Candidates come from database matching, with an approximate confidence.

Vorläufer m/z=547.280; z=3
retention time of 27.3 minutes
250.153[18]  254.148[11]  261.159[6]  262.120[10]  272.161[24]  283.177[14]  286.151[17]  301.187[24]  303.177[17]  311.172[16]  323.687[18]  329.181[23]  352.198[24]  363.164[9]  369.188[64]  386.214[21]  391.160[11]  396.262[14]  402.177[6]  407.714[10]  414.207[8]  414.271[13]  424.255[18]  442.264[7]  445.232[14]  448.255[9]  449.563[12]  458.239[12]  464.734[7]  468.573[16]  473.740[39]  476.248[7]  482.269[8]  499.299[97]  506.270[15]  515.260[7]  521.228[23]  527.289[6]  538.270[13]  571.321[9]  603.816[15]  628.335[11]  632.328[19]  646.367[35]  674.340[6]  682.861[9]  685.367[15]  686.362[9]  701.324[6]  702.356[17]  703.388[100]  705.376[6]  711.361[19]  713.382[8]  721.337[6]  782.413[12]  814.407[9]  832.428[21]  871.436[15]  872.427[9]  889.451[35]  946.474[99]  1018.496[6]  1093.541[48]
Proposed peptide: LGTGLFGGEGFIM(cam)QR
ID confidence: 0.65
Competing matches: LGTGLFGGE(cam)GFIMQR 0.05; none of these 0.30
Localization is not certain.
Peaks accounted for (first sequence): 303.18 [y2], 272.16 [b3], 329.18 [b4], 442.26 [b5], 646.37 [b7], 703.39 [b8], 832.43 [b9], 889.45 [b10], 286.15 [y2-NH3], 254.15 [b3-H2O], 311.17 [b4-H2O], 424.26 [b5-H2O], 571.32 [b6-H2O], 628.34 [b7-H2O], 685.37 [b8-H2O], 814.41 [b9-H2O], 871.44 [b10-H2O], 1018.50 [b11-H2O], 301.19 [a4], 414.27 [a5], 262.12 [internal FGG]

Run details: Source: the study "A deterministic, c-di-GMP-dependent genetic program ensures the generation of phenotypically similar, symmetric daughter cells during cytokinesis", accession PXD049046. Sample species: Myxococcus xanthus. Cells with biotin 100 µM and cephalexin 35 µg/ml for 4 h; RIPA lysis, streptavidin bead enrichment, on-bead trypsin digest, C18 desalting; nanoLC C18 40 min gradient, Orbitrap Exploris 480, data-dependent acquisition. Conditions of this sample: material: cells; treatment: biotin 100 µM and cephalexin 35 µg/ml; time: 4 h; medium: 1% CTT liquid medium; extract: streptavidin enrichment of biotinylated proteins, on-bead tryptic digest. Proteolytic enzyme: trypsin. Acquisition details: instrument Orbitrap Exploris 480, fragmentation HCD.